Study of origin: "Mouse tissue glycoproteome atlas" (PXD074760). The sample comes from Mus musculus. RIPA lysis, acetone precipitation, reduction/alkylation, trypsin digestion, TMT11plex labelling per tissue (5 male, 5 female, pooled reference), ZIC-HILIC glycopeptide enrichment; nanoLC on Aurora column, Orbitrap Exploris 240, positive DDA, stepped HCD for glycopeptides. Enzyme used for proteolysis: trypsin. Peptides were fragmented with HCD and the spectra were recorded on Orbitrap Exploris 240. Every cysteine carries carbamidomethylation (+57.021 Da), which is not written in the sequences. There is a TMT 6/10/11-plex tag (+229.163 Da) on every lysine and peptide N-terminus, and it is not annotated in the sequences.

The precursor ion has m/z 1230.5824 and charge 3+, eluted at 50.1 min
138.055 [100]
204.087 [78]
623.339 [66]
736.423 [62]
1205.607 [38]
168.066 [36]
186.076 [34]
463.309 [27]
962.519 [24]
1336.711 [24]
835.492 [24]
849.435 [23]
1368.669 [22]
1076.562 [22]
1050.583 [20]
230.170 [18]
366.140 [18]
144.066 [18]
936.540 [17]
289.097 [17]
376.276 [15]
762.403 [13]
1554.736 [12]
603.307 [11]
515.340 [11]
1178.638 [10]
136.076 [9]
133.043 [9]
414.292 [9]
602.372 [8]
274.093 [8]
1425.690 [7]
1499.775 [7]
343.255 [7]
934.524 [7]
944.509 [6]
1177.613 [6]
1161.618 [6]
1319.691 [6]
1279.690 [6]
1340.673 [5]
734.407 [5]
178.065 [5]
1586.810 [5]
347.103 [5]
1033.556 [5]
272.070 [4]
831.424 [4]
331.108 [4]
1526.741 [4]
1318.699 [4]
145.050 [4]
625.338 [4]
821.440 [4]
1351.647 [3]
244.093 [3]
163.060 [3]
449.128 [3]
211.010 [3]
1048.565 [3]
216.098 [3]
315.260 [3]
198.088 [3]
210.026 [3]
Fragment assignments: 376.276 -> y1, 463.309 -> y2, 623.339 -> y3, 736.423 -> y4, 835.492 -> y5, 936.540 -> y6, 1050.583 -> y7, 1178.638 -> y8, 1279.690 -> y9, 1336.711 -> y10, 1499.775 -> y11, 1586.810 -> y12, 343.255 -> b1, 414.292 -> b2, 515.340 -> b3, 602.372 -> b4, 762.403 -> b5, 849.435 -> b6, 962.519 -> b7, 1076.562 -> b8, 1205.607 -> b9, 1368.669 -> b10, 1425.690 -> b11, 1554.736 -> b12, 1033.556 -> y7-NH3, 1161.618 -> y8-NH3, 1318.699 -> y10-H2O, 1319.691 -> y10-NH3, 831.424 -> b6-H2O, 944.509 -> b7-H2O, 1351.647 -> b10-NH3, 315.260 -> a1, 734.407 -> a5, 821.440 -> a6, 934.524 -> a7, 1048.565 -> a8, 1177.613 -> a9, 1340.673 -> a10, 1526.741 -> a12, 198.088 -> internal NT-H2O, 216.098 -> internal NT, 244.093 -> internal NE, 289.097 -> internal CQ, 347.103 -> internal GEC, 449.128 -> internal CQC, 133.043 -> Imm-C(cam), 136.076 -> Imm-Y, 230.170 -> whole tag
Interpretation: LATSCSLNEYGECQCTSYGTQNTVICSK 0.99
Modified residues: only the fixed ones
Elemental formula: C146[13C]8H247N39[15N]2O55S4
Calculated mass: 3688.6883 Da
Error: +10.0 ppm
Matched intensity: 65%
Bond coverage: 24 of 27
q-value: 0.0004
Source protein: Epithelial cell adhesion molecule (Epcam, Q99JW5)
Taxon: Mus musculus
Observed mass: 3688.725 Da
Order taken from the database: C13-T16